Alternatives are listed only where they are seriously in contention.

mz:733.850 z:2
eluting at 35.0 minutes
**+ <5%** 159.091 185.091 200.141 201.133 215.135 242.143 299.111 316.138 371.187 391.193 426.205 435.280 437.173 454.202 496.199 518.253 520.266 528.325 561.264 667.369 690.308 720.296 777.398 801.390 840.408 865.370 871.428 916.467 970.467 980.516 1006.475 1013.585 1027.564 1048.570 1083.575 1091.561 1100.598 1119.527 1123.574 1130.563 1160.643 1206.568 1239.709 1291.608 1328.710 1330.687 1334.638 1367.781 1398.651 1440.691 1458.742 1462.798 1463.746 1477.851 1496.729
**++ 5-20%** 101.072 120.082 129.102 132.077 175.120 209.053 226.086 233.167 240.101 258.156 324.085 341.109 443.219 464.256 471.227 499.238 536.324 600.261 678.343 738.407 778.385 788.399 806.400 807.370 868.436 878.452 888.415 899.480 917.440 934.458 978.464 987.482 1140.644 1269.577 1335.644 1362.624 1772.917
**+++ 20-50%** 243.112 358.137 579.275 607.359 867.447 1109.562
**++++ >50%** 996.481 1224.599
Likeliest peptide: NQDIEEMATFIR - secure, 99%
Formula: C62H99N17O22S
Calculated mass: 1465.6871 Da
Share of listed intensity explained: 52%
Backbone bonds with an ion: 9 of 11
From protein: Cysteine proteinase inhibitor 5-like (E5676_scaffold48614G00010, A0A5A7UB42)
Neutral mass: 1465.685 Da
Residues the ladder does not order: N1-Q2, F10-I11
Assignments: 996.481 is y8; 1224.599 is y10; 243.112 is b2; 867.447 is y7; 358.137 is b3; 1109.562 is y9; 607.359 is y5; 738.407 is y6; 226.086 is b2-NH3; 536.324 is y4; 341.109 is b3-NH3; 978.464 is y8-H2O; 471.227 is b4; 1335.644 is y11-NH3; 101.072 is Q immonium; 120.082 is F immonium; 175.120 is y1; 600.261 is b5; 435.280 is y3; 1206.568 is y10-H2O; 1091.561 is y9-H2O; 454.202 is b4-NH3; 1334.638 is y11-H2O

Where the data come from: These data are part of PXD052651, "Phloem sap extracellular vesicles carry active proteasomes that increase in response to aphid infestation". Species of origin: Cucumis melo var. momordica. Recorded for this sample: material: phloem sap extracellular vesicles. Proteins were digested with trypsin. Tandem mass spectra were obtained on TripleTOF 5600.